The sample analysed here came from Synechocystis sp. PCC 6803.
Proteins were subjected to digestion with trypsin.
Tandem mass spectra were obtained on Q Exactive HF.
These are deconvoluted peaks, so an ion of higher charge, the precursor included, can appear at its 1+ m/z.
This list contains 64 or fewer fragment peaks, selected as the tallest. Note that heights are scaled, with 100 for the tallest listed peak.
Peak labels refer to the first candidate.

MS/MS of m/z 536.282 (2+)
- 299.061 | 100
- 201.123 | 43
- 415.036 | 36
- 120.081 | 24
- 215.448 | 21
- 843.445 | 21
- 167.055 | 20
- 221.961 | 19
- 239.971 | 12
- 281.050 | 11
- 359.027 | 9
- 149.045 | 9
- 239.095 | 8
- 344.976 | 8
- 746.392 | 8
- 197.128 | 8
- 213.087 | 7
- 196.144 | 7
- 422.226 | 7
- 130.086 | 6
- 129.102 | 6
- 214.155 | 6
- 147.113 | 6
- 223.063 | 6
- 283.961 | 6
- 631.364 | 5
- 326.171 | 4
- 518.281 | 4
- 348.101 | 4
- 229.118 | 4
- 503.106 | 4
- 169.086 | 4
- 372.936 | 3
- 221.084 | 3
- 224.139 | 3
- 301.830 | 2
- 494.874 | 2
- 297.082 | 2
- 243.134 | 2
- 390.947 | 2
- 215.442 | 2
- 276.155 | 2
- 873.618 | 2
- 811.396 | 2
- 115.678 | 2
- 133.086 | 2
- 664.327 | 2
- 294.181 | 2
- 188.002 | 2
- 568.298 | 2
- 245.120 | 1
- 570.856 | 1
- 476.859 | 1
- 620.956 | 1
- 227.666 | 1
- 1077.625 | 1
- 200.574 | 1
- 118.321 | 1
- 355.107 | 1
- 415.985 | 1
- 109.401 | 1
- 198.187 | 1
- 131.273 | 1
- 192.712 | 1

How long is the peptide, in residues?
Residues: 9.

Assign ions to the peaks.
{"147.11": "y1 +K", "276.16": "y2 +E", "518.28": "y4 +LE", "631.36": "y5 +I", "746.39": "y6 +D", "843.45": "y7 +P", "422.23": "y7²⁺", "229.12": "b2 +DI", "326.17": "b3 +P", "129.10": "y1-H2O", "130.09": "y1-NH3", "201.12": "a2", "568.30": "internal PDILE"}

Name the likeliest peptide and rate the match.
DIPDILEEK
How sure: 0.99
Runners-up: n/a

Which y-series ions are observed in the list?
y1, y2, y4, y5, y6 and y7.